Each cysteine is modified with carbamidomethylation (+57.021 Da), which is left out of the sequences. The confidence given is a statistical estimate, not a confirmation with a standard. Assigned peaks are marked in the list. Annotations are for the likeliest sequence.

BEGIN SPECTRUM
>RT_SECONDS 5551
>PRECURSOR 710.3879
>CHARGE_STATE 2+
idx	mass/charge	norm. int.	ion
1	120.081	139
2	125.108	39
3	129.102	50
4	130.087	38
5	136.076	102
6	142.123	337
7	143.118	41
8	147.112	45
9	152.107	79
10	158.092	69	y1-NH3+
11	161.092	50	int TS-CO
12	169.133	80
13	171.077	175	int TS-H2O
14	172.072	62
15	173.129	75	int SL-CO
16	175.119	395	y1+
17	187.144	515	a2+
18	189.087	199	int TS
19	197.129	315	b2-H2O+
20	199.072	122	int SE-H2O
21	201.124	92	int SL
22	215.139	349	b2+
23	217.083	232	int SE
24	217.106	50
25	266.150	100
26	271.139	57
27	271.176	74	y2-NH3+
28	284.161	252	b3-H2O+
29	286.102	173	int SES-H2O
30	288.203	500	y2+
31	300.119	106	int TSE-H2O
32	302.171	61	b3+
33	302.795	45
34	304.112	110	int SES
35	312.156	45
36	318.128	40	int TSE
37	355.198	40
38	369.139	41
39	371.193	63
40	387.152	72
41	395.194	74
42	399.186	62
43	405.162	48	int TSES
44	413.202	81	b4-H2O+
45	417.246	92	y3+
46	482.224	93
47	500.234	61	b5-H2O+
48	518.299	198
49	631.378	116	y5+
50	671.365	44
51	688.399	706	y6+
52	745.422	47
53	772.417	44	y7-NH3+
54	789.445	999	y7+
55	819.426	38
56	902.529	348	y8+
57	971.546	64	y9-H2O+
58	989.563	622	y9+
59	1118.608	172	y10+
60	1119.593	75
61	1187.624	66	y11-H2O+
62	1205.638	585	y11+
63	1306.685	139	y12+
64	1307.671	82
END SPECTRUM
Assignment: ITSESLTGLTELR
ID confidence: high, 99%
Modified residues: none | Monoisotopic mass: 1418.7617 Da | Intensity explained: 78% | Cleavages seen: 11 of 12 | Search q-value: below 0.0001 | From protein: HN-S family DNA-binding protein (PMIP26, B1VJ65) | Location: 12-24 | Observed mass: 1418.761 Da | Residues whose order the peaks leave open: L9-T10

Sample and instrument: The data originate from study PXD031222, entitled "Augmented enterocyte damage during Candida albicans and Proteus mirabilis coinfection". Organisms in this study: Candida albicans and Proteus mirabilis HI4320. Experimental condition: strain: HI4320; medium: KBM cell culture medium; treatment: none (unconditioned medium); time: 5 h. Peptides were generated by digestion with trypsin. Instrument for these spectra: Q Exactive HF.